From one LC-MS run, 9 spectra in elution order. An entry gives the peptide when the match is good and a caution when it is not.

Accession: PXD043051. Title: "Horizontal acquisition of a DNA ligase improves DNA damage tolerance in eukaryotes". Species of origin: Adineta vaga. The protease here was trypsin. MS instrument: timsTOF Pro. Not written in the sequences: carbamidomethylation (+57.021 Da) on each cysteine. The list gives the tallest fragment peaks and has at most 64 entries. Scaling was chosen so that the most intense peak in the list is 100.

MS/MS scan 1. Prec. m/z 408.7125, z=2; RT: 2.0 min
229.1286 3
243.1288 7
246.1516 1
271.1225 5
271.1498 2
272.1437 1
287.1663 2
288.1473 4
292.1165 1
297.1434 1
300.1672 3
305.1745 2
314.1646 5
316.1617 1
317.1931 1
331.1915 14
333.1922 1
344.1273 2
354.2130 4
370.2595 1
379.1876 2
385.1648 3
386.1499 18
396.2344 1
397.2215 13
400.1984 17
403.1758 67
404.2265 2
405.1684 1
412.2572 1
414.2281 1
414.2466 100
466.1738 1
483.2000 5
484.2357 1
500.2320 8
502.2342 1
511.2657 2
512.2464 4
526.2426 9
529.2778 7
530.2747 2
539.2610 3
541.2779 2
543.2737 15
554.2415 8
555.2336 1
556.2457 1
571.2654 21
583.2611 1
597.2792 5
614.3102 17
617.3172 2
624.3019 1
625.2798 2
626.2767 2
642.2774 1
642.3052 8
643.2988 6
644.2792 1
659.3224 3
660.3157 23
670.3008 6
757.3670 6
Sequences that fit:
1. RMDPAAR, probability 99%
Assignments:
414.25,y4
403.18,b3
660.32,y6
571.27,b5
386.15,b3-17
614.31,a6
400.20,precursor-17(2+)
543.27,a5
397.22,y4-17
554.24,b5-17
500.23,b4
642.31,b6
529.28,y5
643.30,y6-17
483.20,b4-17
271.12,b2-17
512.25,y5-17
288.15,b2
385.16,b3-18
300.17,y3-17
229.13,y2-17
344.13,int MDP
625.28,b6-17
511.27,y5-18
246.15,y2
317.19,y3
396.23,y4-18
624.30,b6-18

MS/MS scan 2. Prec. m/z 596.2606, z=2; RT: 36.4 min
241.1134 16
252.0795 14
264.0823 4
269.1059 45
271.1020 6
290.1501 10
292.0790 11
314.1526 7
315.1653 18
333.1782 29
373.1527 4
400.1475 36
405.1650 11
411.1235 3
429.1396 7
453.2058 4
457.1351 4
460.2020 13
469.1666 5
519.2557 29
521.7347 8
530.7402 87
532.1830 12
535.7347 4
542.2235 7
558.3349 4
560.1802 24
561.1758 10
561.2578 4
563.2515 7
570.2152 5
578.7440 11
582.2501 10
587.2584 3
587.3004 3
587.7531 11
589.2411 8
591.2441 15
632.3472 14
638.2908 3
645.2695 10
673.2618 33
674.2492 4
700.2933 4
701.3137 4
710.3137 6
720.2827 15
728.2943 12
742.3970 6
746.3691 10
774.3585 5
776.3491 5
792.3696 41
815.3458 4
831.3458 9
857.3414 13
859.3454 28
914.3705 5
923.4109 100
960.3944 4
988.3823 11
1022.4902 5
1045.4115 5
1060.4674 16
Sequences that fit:
1. MHMCLWEGK, probability 99%
Assignments:
923.41,y7
530.74,y8(2+)
269.11,b2
792.37,y6
400.15,b3
673.26,b5
519.26,y4
333.18,y3
859.35,b6
560.18,b4
315.17,y3-18
241.11,a2
1060.47,y8
591.24,int MCLW
632.35,y5
460.20,int CLW
532.18,a4
988.38,b7
292.08,int MC
587.75,precursor-17(2+)
405.17,int MCL
645.27,a5
831.35,a6
521.73,y8-18(2+)
589.24,int CLWE
429.14,int HMC
542.22,int HMCL
1045.41,b8
774.36,y6-18
373.15,int WEG
264.08,int MC-28
960.39,a7
453.21,y7-18(2+)
587.26,precursor-18(2+)

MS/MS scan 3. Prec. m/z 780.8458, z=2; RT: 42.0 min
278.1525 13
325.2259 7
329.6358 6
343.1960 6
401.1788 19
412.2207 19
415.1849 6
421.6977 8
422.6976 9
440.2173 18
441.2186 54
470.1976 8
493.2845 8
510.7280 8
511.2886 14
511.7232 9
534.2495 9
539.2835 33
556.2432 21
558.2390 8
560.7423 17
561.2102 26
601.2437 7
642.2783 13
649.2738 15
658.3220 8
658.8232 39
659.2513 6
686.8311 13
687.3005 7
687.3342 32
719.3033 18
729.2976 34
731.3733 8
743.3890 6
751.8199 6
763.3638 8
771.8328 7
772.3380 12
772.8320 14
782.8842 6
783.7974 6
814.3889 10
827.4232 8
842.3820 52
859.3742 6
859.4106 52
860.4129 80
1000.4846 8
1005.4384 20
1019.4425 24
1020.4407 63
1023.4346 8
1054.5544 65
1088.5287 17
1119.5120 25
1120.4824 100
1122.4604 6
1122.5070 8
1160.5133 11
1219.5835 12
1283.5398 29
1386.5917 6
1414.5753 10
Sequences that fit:
1. REDCPALYDYMK, probability 99%
Assignments:
1120.48,b9
441.22,y3
842.38,b7
729.30,b6
1283.54,b10
561.21,b4
556.24,y4
1005.44,b8
401.18,b3
719.30,y5
560.74,b9(2+)
642.28,b10(2+)
278.15,y2
772.34,precursor-17(2+)
1160.51,y9
1414.58,b11
814.39,y6-18
1000.48,y8
421.70,b7(2+)
771.83,precursor-18(2+)
1386.59,y11-18

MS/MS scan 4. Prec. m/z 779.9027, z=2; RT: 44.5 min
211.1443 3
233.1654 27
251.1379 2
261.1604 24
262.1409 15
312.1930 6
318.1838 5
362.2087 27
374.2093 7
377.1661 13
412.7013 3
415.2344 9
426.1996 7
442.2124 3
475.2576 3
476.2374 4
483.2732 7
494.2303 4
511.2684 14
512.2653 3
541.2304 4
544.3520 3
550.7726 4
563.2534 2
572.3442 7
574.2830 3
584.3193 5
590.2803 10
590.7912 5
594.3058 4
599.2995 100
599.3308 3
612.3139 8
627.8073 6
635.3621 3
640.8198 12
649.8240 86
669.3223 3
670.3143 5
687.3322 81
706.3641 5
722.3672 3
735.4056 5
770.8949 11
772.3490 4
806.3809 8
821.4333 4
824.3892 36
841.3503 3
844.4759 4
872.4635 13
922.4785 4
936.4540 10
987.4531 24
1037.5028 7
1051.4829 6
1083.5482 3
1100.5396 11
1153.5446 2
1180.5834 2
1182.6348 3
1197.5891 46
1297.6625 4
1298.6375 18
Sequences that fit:
1. FITPIYHPNVDDK, probability 99%
Assignments:
599.30,y10(2+)
649.82,y11(2+)
687.33,y6
1197.59,y10
824.39,y7
233.17,a2
362.21,b3
987.45,y8
261.16,b2
1298.64,y11
262.14,y2
511.27,int PIYH
872.46,b7
377.17,y3
640.82,b11-17(2+)
770.89,precursor-18(2+)
1100.54,y9
590.28,y5
806.38,y7-18
572.34,b5
426.20,int PNVD
374.21,int PIY
312.19,int ITP
706.36,y12(2+)
735.41,b6
590.79,y10-17(2+)
476.24,y4
550.77,y9(2+)
494.23,y8(2+)
1297.66,b11
844.48,a7
544.35,a5
412.70,y7(2+)
669.32,y6-18
722.37,int PIYHPN
1182.63,b10
475.26,int TPIY
211.14,int PI

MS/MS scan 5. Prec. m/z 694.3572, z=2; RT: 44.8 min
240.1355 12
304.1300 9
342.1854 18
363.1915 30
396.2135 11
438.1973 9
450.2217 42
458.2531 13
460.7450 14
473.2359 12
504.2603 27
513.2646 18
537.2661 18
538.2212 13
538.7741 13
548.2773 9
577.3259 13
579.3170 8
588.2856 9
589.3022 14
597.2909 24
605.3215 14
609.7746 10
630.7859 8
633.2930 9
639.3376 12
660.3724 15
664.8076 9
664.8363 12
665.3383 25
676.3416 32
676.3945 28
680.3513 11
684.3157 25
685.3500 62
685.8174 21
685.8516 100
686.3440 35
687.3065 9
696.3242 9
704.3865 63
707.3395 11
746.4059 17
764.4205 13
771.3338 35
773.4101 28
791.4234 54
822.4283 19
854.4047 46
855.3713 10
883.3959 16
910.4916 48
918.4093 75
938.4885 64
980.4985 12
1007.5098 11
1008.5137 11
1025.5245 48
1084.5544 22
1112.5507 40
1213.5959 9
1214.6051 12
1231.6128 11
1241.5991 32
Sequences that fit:
1. RPFGFVSFSSEK, probability 99%
Assignments:
685.85,precursor-17(2+)
938.49,b8
704.39,b6
685.35,precursor-18(2+)
791.42,b7
1025.52,b9
910.49,a8
450.22,y4
1112.55,b10
1241.60,b11
363.19,y3
676.39,a6
773.41,b7-18
504.26,b9-18(2+)
684.32,y6
597.29,y5
1084.55,a10
513.26,b9(2+)
460.75,b8-18(2+)
605.32,b5
577.33,a5
458.25,b4
1214.61,y11-18 M+1
1008.51,b9-18 M+1
396.21,b7(2+)
1231.61,y11
1007.51,b9-18
1213.60,y11-18

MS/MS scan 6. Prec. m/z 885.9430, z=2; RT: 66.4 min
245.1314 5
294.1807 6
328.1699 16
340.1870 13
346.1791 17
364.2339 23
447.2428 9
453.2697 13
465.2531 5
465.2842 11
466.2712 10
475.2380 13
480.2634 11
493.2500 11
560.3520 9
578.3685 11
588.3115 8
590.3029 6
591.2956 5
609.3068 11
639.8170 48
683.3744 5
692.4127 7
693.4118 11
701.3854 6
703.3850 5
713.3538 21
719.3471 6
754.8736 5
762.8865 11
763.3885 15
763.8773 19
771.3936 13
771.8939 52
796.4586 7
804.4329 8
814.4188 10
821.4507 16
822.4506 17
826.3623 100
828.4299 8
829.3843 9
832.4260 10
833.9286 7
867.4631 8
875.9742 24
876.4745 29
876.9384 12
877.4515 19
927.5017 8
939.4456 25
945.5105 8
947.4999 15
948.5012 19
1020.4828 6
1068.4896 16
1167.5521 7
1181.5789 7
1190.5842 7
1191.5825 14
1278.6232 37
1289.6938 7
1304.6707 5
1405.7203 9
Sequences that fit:
1. IMTFPLEIPCEQHR, probability 99%
Assignments:
826.36,y6
639.82,y10(2+)
1278.62,y10
939.45,y7
713.35,y11(2+)
763.88,y12(2+)
346.18,b3
1068.49,y8
328.17,b3-18
340.19,int PLE
453.27,int PLEI
475.24,b4-18
876.94,precursor-18(2+)
493.25,b4
832.43,b7
814.42,b7-18
829.38,y13(2+)
804.43,a7
945.51,b8
927.50,b8-18
1181.58,y9
590.30,b5
465.25,a4
591.30,y9(2+)
754.87,y12-18(2+)
703.39,b6
245.13,b2
Probably co-isolated: LLHTLNEPQIEWFK, 2+, precursor 884.48. Ions: y2 294.18, b3 364.23, b4 465.28, y3 480.26, b5 578.37, y4 609.31, b6 692.41, b7 821.45, y7 947.50, y9 1190.58

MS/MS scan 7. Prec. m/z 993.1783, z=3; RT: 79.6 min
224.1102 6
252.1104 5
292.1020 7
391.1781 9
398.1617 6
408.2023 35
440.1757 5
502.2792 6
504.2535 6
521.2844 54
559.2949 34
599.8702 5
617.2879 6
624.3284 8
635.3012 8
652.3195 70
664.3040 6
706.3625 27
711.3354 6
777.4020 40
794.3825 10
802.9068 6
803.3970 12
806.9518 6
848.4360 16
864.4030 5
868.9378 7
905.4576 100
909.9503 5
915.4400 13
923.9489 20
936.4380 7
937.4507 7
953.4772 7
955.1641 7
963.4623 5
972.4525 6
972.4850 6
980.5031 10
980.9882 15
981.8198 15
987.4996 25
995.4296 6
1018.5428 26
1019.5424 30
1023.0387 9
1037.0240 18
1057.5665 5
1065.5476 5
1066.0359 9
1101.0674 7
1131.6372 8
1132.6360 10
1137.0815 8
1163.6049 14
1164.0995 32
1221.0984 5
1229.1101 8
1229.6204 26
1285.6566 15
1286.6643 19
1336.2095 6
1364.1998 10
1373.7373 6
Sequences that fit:
1. NHGVIMPDANKEQALNQLVGAAFGAAGQR, probability 90%
Assignments:
905.46,y10
652.32,b6
521.28,b5
777.40,y8
408.20,b4
559.29,y6
1164.10,y23(2+) M+1
706.36,y7
1229.62,b24-18(2+)
987.50,b18(2+)
1037.02,b19(2+)
848.44,y9
1285.66,y25(2+)
1163.60,y23(2+)
391.18,b4-17
624.33,a6
635.30,b6-17
1229.11,y24(2+)
1101.07,b21(2+)
955.16,y28(3+)
292.10,b3-17
502.28,y5
224.11,a2
504.25,b5-17
1065.55,b20(2+)
864.40,b8
1057.57,y21(2+)
252.11,b2

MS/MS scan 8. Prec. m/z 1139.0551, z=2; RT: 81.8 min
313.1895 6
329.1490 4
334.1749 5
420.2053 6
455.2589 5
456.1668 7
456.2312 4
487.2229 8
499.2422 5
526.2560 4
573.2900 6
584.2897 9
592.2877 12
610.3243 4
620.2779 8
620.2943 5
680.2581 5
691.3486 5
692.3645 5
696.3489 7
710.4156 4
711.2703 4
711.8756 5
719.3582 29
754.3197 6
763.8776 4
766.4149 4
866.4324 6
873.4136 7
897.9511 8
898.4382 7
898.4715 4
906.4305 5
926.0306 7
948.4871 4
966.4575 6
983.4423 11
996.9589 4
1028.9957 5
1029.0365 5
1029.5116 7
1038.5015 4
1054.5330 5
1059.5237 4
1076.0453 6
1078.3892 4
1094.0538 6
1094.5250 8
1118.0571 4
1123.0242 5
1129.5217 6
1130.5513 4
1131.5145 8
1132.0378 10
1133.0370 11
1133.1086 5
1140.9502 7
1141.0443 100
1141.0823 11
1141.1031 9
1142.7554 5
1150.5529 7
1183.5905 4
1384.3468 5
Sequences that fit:
1. YGYVHVFDIESGTLIYMNR, probability 50%
2. YGYVHVFDIESGTLLYMNR, probability 50%
The sequence fits with Ile and with Leu.
Assignments (first sequence):
719.36,b6
592.29,y10(2+)
1094.53,b9
897.95,y15(2+)
620.28,b5
696.35,y5
420.21,y3
866.43,b7
1029.00,y17(2+)
1054.53,y9
1130.55,precursor-17(2+)
1183.59,y10

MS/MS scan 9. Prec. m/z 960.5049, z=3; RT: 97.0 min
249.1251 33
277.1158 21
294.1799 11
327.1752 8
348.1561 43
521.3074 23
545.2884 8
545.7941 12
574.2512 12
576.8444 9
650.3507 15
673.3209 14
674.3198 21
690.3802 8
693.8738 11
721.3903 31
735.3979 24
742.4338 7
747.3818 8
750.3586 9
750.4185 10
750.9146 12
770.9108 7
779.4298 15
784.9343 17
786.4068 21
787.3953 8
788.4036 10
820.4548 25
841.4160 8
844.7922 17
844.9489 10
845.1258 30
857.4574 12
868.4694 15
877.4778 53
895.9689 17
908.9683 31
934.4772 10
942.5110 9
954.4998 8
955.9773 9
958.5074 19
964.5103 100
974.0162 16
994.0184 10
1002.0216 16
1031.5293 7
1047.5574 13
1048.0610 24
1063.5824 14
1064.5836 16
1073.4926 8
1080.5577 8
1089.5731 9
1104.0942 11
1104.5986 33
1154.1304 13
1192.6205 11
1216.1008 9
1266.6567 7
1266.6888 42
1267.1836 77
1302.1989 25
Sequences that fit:
1. FEAPEVLFRPSLLGMEVSGVAEQVFK, probability 99%
Assignments:
964.51,y9
1267.18,y23(2+) M+1
877.48,y8
348.16,b3
1266.69,y23(2+)
249.13,a2
721.39,y6
908.97,b16(2+)
845.13,y23(3+) M+1
820.45,y7
1302.20,y24(2+)
1048.06,y19(2+) M+1
521.31,y4
786.41,b7
277.12,b2
958.51,b17(2+)
895.97,y17(2+)
844.79,y23(3+)
1064.58,y10 M+1
1002.02,b18(2+)
974.02,y18(2+)
868.47,y24(3+)
650.35,y5
673.32,b6
1063.58,y10
1047.56,y19(2+)
574.25,b5
750.91,b13(2+) M+1
1192.62,y11
294.18,y2
1104.09,y20(2+)
693.87,b12(2+)
750.42,b13(2+)
1089.57,b9
747.38,y14(2+)
545.29,b9(2+)
954.50,precursor-18(3+)